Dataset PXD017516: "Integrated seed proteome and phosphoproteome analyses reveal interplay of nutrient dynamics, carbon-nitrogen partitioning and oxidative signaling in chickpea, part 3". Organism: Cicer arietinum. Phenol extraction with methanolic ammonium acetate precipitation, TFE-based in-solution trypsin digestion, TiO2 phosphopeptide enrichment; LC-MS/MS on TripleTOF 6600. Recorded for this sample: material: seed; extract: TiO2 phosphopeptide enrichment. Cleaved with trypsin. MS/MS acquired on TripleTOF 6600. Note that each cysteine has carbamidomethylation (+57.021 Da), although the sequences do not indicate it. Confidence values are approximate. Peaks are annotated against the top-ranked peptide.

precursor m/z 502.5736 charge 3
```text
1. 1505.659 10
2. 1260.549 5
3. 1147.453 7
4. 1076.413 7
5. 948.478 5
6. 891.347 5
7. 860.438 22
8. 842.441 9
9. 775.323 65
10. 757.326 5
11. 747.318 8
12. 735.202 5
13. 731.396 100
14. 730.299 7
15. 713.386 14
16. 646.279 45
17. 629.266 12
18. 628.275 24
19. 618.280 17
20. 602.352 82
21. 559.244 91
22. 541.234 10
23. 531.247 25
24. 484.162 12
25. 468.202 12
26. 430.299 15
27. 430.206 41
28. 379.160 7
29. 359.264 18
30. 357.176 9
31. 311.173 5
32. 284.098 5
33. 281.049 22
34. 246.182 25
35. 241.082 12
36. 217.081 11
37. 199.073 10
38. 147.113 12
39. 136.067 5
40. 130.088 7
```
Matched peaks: y1+ at 147.113 | y2+ at 246.182 | y3+ at 359.264 | y4+ at 430.299 | y6+ at 602.352 | y7+ at 731.396 | y8+ at 860.438 | b4+ at 430.206 | b5+ at 559.244 | b6+ at 646.279 | b7+ at 775.323 | b10+ at 1076.413 | b11+ at 1147.453 | b12+ at 1260.549 | y1-NH3+ at 130.088 | y7-H2O+ at 713.386 | b5-H2O+ at 541.234 | b6-H2O+ at 628.275 | b7-H2O++ at 379.160 | internal-SE-H2O at 199.073 | internal-SE at 217.081 | internal-GDAI at 357.176
Best hit: RGSEESEEGDAIVK (0.99)
Formula: C60H100N18O27
Explained intensity: 78%
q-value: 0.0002
Source protein: Vicilin-like (LOC101510695, A0A1S2Y087)
Species: Cicer arietinum
Precursor neutral mass: 1504.699 Da